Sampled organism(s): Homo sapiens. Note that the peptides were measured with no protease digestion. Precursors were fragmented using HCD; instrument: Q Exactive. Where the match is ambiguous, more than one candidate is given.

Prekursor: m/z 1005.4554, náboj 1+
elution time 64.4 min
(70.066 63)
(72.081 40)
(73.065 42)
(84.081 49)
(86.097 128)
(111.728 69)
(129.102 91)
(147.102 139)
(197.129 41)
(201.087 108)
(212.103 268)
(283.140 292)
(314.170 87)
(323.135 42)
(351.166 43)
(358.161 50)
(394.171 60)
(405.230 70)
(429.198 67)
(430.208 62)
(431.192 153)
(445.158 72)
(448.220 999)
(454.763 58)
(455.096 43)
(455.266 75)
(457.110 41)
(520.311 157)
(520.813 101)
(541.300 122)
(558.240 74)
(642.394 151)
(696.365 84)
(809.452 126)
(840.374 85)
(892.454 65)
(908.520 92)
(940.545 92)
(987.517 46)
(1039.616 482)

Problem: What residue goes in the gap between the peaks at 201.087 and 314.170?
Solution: With a residue mass of 113.084, leucine or isoleucine (L/I) matches the gap of 113.083.

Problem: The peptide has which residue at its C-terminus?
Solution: F, that is, phenylalanine.

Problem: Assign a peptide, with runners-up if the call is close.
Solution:
1. AEIDEPNAF (very high, 99%)

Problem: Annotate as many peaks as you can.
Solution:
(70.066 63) P immonium
(72.081 40) n/a
(73.065 42) n/a
(84.081 49) n/a
(86.097 128) L/I immonium
(111.728 69) n/a
(129.102 91) n/a
(147.102 139) n/a
(197.129 41) n/a
(201.087 108) b(2)
(212.103 268) n/a
(283.140 292) internal-PNA
(314.170 87) b(3)
(323.135 42) n/a
(351.166 43) y(3)
(358.161 50) internal-EID
(394.171 60) n/a
(405.230 70) n/a
(429.198 67) b(4)
(430.208 62) y(4)-H2O
(431.192 153) y(4)-NH3
(445.158 72) n/a
(448.220 999) y(4)
(454.763 58) n/a
(455.096 43) n/a
(455.266 75) n/a
(457.110 41) n/a
(520.311 157) n/a
(520.813 101) n/a
(541.300 122) n/a
(558.240 74) b(5)
(642.394 151) n/a
(696.365 84) n/a
(809.452 126) n/a
(840.374 85) b(8)
(892.454 65) n/a
(908.520 92) n/a
(940.545 92) n/a
(987.517 46) n/a
(1039.616 482) n/a

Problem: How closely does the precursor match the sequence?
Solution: Error in ppm: +3.0 (calculated m/z 1005.4524).